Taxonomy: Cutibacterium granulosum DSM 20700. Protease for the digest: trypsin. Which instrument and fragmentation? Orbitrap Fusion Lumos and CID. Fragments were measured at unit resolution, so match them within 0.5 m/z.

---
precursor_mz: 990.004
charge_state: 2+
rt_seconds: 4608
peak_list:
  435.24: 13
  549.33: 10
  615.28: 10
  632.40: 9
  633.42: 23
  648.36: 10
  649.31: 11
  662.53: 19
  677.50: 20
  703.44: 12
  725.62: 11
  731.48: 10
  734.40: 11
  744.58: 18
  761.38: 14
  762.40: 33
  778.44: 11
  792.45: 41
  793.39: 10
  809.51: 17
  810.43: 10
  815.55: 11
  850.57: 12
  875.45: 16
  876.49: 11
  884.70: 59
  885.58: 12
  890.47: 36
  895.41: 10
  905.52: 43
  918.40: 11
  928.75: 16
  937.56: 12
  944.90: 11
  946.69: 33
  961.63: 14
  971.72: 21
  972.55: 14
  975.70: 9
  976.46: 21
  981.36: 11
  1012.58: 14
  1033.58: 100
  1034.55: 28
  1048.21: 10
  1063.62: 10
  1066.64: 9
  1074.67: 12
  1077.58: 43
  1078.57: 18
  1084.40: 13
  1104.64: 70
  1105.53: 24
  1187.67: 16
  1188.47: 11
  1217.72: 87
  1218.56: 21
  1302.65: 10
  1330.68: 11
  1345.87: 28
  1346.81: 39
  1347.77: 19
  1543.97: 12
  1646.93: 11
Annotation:
- y6, 677.50
- y7 +D, 792.45
- y8 +L, 905.52
- y9 +A, 976.46
- y10 +G, 1033.58
- y11 +A, 1104.64
- y12 +L, 1217.72
- y13 +I, 1330.68
- b6, 649.31
- b7 +I, 762.40
- b8 +L, 875.45
- b9 +A, 946.69
- b11 +GA, 1074.67
- b12 +L, 1187.67
- b13 +D, 1302.65
- b16 +C[+57.0215]LA, 1646.93
- a4, 435.24
- a7, 734.40
- precursor-18^2+, 981.36
- y7 isotope, 793.39
- b8 isotope, 876.49
- y10 isotope, 1034.55
- y11 isotope, 1105.53
- b12 isotope, 1188.47
- y12 isotope, 1218.56
Hits:
1) LEYGDAILAGALDC[+57.0215]LASAR: confident, 99%
Modified residues: carbamidomethylation on C14; Calculated mass: 1977.9830 Da; Intensity explained: 51%; Cleavages seen: 9 of 18; Order not shown by the fragments: L1-A6, C14-A16, S17-R19